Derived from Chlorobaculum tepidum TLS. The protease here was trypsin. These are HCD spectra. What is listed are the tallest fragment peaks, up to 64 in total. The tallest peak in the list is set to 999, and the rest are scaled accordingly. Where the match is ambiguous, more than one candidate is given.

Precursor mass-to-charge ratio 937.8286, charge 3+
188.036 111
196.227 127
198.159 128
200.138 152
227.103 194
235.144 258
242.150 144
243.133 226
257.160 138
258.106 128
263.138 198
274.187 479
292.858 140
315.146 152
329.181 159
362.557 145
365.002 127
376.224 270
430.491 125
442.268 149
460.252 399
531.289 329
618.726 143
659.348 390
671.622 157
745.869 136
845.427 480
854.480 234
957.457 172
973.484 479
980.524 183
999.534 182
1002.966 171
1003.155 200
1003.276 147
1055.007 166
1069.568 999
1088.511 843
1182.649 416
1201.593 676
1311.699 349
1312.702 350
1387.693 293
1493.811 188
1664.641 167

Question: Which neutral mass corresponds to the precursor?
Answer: 2810.464 Da, where the mass equals 3 times (m/z − 1.00728).

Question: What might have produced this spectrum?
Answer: YVLLHDLSGALELSVIDQWQAGEVR
ID confidence: 99%

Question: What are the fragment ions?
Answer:
a2	235.144
GAL internal	242.150
LE internal	243.133
y2-NH3	257.160
AGE internal	258.106
b2	263.138
y2	274.187
QW internal	315.146
LSGA internal	329.181
b3	376.224
y4	460.252
y5	531.289
y6	659.348
y7	845.427
b7	854.480
y8	973.484
b9-H2O	980.524
b10	1069.568
y9	1088.511
b11	1182.649
y10	1201.593
b12	1311.699
b12 13C	1312.702
y12	1387.693
b14-H2O	1493.811

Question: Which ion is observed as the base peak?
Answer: m/z 1069.568 is b10: the first 10 residues (YVLLHDLSGA), charge 1+.